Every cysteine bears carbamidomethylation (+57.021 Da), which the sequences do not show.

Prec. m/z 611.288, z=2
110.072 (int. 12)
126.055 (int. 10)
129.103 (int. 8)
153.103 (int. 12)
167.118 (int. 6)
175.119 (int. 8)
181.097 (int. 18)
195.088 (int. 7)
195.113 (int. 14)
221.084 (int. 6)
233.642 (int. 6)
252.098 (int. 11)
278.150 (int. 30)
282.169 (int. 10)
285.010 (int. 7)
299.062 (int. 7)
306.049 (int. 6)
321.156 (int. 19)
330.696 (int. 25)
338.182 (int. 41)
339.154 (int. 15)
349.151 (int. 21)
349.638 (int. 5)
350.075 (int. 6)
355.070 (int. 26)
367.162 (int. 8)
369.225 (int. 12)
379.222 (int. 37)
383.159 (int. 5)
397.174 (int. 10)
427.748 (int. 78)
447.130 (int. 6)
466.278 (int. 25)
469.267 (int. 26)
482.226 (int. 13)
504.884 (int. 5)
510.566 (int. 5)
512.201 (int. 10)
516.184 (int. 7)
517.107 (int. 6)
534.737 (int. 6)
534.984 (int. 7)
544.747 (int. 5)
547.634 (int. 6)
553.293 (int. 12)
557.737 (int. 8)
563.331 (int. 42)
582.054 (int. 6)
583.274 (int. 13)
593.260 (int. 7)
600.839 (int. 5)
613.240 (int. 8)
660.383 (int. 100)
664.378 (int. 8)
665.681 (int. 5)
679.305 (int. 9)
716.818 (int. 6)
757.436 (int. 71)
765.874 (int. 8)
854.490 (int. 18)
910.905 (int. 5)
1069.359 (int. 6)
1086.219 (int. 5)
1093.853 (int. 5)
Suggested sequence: EGT[+79.9663]PPPPPPPR
Confidence: confident, 99%
Chemical formula: C52H81N14O18P
Intensity explained: 51%
Cleavages seen: 7 of 10
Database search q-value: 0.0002
Protein match: Nuclear receptor corepressor 2 (Ncor2, Q9WU42)
Measured neutral mass: 1220.561 Da
Fragment ions:
660.383,y6
427.748,y8^2+
757.436,y7
563.331,y5
379.222,y7^2+
469.267,y9-98^2+
330.696,y6^2+
466.278,y4
854.490,y8
195.113,internal PP
369.225,y3
282.169,y5^2+
175.119,y1
367.162,b4-98
350.075,b3-18
447.130,b4-18
167.118,internal PP-28

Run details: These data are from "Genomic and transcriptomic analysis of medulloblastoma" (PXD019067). The specimen is from Mus musculus. Conditions of this sample: material: cerebellar neural progenitor cells (primary culture); extract: phosphopeptides. Digestion was done with trypsin. Spectrometer: LTQ Orbitrap Elite.